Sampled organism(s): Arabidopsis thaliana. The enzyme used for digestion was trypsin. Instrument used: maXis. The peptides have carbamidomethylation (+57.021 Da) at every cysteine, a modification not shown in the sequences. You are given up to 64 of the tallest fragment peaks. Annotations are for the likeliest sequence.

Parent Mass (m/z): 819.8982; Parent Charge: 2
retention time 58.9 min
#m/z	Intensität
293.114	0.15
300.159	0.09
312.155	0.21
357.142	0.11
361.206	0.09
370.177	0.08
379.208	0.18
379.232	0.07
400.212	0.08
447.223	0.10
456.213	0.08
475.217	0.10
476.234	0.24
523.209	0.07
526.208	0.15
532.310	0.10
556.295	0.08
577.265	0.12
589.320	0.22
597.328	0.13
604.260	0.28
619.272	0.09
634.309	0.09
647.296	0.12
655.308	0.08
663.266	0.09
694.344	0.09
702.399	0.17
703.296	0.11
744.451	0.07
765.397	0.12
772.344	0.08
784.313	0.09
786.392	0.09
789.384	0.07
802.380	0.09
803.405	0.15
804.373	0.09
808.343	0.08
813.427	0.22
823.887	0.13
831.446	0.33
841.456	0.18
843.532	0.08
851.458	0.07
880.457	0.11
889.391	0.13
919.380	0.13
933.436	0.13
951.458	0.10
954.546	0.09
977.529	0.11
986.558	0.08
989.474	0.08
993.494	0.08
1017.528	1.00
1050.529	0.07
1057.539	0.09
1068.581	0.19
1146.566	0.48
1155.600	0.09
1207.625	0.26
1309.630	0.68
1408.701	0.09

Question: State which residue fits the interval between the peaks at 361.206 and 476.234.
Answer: The spacing comes out at 115.028. That corresponds to asparagine (N) with deamidation, residue mass 115.027.

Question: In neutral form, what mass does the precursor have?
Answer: 1637.782 Da, i.e. (m/z − 1.00728) × 2.

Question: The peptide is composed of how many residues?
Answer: The peptide is 13 residues long.

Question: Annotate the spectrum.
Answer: 293.114 internal YE; 312.155 b3-H2O; 361.206 y3; 475.217 b4-H2O; 476.234 y4; 589.320 y5; 604.260 b5-H2O; 655.308 y10^2; 702.399 y6; 808.343 b6; 813.427 y7-H2O; 831.446 y7; 919.380 b7-H2O; 1017.528 y8; 1146.566 y9; 1309.630 y10; 1408.701 y11

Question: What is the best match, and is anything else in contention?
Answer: ETVYEWELLN[Deamidated]DVK (prob. 0.98)